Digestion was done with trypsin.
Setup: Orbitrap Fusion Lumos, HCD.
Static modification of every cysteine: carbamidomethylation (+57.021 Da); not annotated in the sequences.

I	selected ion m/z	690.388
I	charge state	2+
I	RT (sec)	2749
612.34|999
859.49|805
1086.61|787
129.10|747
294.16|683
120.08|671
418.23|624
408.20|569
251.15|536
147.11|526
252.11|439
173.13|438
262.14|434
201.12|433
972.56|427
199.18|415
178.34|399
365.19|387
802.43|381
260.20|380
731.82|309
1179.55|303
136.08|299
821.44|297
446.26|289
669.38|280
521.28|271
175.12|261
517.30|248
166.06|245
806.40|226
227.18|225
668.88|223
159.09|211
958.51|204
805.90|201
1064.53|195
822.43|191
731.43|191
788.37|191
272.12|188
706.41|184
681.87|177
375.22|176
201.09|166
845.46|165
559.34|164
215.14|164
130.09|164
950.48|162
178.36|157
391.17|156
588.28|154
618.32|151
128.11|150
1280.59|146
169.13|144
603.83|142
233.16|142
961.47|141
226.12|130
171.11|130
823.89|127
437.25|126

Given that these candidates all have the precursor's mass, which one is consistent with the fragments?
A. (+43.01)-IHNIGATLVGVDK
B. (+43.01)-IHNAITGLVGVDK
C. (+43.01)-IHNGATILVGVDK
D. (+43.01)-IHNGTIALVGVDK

Candidate A, (+43.01)-IHNIGATLVGVDK.

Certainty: high, 90%
Fragment annotation: a1 129.10; y1-NH3 130.09; y1 147.11; int. IG 171.11; int. TL 215.14; int. HN 252.11; y2 262.14; int. GVD 272.12; b2 294.16; int. HNI 365.19; b3-NH3 391.17; b3 408.20; y4 418.23; y5 517.30; b4 521.28; y12-NH3 2+ 603.83; y12 2+ 612.34; precursor-NH3 2+ 681.87; y7 731.43; b8-H2O 845.46; y9 859.49; y10 972.56; y11 1086.61